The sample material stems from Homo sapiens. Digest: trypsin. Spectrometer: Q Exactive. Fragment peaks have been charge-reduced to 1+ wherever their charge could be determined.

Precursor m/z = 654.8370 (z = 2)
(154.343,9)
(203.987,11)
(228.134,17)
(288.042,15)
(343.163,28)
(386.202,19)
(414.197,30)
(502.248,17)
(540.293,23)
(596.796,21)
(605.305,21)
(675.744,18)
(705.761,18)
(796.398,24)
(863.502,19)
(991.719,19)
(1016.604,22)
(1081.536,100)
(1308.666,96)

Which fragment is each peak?
540.293	y4
796.398	y6 +QQ
1081.536	y9 +DAV
605.305	y10++ +Q
228.134	b2 +VQ
343.163	b3 +D
414.197	b4 +A
386.202	y3-NH3
596.796	y10-NH3++
1308.666	prec

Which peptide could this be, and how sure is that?
VQDAVQQHQQK, 99%

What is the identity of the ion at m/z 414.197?
The ion b4 accounts for m/z 414.197: the first 4 residues (VQDA), charge 1+.